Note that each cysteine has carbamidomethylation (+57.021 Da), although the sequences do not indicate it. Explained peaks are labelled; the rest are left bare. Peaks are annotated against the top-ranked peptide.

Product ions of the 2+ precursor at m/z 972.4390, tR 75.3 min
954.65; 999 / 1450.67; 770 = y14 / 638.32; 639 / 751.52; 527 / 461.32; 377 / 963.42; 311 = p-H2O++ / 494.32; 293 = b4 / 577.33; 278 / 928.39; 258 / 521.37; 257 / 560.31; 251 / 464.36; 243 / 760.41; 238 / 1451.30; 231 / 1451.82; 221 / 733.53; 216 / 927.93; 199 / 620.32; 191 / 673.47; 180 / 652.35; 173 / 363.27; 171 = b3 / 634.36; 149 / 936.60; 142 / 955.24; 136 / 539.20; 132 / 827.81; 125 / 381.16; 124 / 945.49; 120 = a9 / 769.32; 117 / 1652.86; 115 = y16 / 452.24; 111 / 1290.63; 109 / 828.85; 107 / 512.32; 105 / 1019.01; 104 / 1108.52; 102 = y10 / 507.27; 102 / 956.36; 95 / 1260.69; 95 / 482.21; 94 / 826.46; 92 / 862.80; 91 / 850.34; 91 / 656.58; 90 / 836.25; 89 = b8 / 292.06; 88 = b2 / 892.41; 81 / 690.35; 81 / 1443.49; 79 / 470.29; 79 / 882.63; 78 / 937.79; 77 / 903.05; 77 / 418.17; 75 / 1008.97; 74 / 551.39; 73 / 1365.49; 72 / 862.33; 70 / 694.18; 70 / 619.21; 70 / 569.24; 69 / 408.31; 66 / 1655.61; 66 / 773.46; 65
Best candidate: YQAMPSSAHPIDLNEEAA 0.90
Formula: C83H126N22O30S
Theoretical neutral mass: 1942.8731 Da
Mass error: -5.0 ppm
Bond coverage: 4 of 17
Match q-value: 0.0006

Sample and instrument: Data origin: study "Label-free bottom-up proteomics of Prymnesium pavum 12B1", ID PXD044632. The specimen is from Prymnesium parvum. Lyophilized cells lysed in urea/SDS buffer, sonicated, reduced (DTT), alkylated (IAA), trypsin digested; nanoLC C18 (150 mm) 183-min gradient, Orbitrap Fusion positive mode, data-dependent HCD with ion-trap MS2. Sample details: strain: 12B1; material: lyophilized cell pellet; extract: tryptic peptides (urea/SDS lysate). The protease used was trypsin. The spectra come from Orbitrap Fusion, and fragmentation was by CID. Fragment masses are of low resolution, good to about 0.5 m/z.